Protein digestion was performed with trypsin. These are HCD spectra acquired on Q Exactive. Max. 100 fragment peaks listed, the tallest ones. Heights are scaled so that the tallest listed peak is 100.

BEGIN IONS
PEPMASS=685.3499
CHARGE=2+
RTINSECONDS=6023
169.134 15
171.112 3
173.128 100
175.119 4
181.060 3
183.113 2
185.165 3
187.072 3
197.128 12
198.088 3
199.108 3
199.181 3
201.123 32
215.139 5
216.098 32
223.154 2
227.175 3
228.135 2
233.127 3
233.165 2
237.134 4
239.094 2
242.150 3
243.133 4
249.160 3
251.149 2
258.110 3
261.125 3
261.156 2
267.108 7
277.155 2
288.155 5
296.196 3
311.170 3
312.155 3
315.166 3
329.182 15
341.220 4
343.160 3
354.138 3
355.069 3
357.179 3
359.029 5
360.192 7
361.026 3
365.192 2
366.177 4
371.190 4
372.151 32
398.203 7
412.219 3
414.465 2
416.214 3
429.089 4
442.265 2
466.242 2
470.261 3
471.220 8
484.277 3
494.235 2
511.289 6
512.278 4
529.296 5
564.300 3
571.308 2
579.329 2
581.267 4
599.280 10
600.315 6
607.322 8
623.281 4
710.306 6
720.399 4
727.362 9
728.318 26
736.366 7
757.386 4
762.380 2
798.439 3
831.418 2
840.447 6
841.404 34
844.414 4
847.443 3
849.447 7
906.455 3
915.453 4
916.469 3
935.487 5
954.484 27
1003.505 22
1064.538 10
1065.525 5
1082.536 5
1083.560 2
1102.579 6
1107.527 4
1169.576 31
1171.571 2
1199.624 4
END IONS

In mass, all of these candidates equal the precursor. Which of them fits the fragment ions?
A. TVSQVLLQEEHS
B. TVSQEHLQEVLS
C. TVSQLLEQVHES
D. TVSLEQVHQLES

Chosen: C (TVSQLLEQVHES). Ion matches (b and y): 7 for A, 7 for B, 12 for C and 4 for D.

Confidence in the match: confident
What each peak is: 173.128 (a2) | 841.404 (y7) | 372.151 (y3) | 201.123 (b2) | 216.098 (int SQ) | 1169.576 (y10) | 954.484 (y8) | 728.318 (y6) | 329.182 (int SQL) | 599.280 (y5) | 1064.538 (y9-H2O) | 471.220 (y4) | 267.108 (int HE) | 398.203 (b4-H2O) | 710.306 (y6-H2O) | 511.289 (b5-H2O) | 1065.525 (y9-NH3) | 529.296 (b5) | 215.139 (int LE-CO) | 1082.536 (y9) | 288.155 (b3) | 366.177 (int VHE) | 243.133 (int LE) | 581.267 (y5-H2O) | 371.190 (int LEQ) | 237.134 (int VH) | 512.278 (b5-NH3) | 311.170 (int SQL-H2O) | 227.175 (int LL) | 484.277 (int QLLE) | 198.088 (int SQ-H2O) | 416.214 (b4) | 242.150 (int QL) | 315.166 (int VSQ) | 199.181 (int LL-CO) | 470.261 (int LEQV) | 258.110 (int EQ) | 357.179 (int EQV) | 354.138 (y3-H2O) | 442.265 (int SQLL) | 183.113 (b2-H2O) | 228.135 (int QV) | 365.192 (int QVH) | 494.235 (int EQVH)